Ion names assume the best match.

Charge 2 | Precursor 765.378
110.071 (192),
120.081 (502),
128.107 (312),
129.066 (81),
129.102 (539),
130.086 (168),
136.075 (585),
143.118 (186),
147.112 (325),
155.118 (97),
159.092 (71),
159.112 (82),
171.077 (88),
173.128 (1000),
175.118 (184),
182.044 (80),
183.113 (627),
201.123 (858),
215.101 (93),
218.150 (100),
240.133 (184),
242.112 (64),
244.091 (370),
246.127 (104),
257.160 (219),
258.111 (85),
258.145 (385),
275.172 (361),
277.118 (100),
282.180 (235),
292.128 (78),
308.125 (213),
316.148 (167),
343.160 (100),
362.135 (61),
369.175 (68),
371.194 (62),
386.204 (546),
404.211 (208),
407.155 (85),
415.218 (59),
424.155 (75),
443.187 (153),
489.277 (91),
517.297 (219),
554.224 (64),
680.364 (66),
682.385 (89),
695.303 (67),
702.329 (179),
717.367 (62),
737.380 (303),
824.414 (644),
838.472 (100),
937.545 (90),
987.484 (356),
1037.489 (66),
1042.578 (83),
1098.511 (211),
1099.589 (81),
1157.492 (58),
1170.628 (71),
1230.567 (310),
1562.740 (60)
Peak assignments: 147.112 = y1 +K, 275.172 = y2 +Q, 404.211 = y3 +E, 517.297 = y4 +I, 680.364 = y5 +Y, 737.380 = y6 +G, 824.414 = y7 +S, 987.484 = y8 +Y, 1230.567 = y10 +DQ, 201.123 = b2 +VT, 415.218 = b4 +VD, 129.102 = y1-H2O, 130.086 = y1-NH3, 257.160 = y2-H2O, 258.145 = y2-NH3, 386.204 = y3-H2O, 1098.511 = y9-NH3, 183.113 = b2-H2O, 282.180 = b3-H2O, 173.128 = a2, 215.101 = int(VD), 244.091 = int(DQ), 292.128 = int(QY), 308.125 = int(YSG), 316.148 = int(TVD), 343.160 = int(VDQ), 371.194 = int(IEQ), 407.155 = int(DQY), 136.075 = immonium Y
Call: VTVDQYSGYIEQK
Match confidence: high, 99%
PTMs: none
Monoisotopic mass: 1528.7409 Da
Intensity explained: 70%
Cleavages seen: 11 of 12
Stretches of unproven order: V1-T2

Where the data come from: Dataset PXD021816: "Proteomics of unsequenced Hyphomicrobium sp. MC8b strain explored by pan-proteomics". Sample source (organism): Hyphomicrobium sp. MC8b. The proteins had been digested by trypsin. Instrument | Q Exactive HF.